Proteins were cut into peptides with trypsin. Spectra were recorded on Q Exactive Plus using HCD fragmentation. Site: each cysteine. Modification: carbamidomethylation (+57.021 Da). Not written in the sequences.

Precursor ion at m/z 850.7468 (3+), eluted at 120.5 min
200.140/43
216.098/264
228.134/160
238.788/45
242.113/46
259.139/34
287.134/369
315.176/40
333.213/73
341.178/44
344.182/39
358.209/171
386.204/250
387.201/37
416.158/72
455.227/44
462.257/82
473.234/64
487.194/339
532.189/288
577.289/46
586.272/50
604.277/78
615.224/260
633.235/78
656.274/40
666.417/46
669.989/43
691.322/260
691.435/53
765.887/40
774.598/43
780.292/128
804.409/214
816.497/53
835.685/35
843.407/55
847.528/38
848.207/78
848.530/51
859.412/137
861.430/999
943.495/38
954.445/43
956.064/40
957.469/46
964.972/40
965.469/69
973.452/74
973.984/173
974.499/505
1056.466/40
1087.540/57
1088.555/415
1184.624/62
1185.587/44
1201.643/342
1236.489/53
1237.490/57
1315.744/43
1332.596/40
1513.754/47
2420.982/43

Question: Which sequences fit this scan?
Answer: {"SGAAVSMPGMMDTILNLGLNDESVK": "99%"}

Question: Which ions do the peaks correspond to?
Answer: 200.140 (int LN-CO), 216.098 (b3), 228.134 (int LN), 259.139 (a4), 287.134 (b4), 333.213 (y3), 358.209 (a5), 386.204 (b5), 455.227 (b6-H2O), 462.257 (y4), 473.234 (b6), 532.189 (int PGMMD), 577.289 (y5), 586.272 (b7-H2O), 604.277 (b7), 633.235 (int PGMMDT), 691.322 (y6), 804.409 (y7), 843.407 (y8-H2O), 861.430 (y8), 964.972 (y18-H2O++), 965.469 (y18-NH3++), 973.984 (y18++), 974.499 (y9), 1088.555 (y10), 1184.624 (y11-NH3), 1201.643 (y11), 1236.489 (b13), 1237.490 (b13 isotope), 1513.754 (y14-NH3)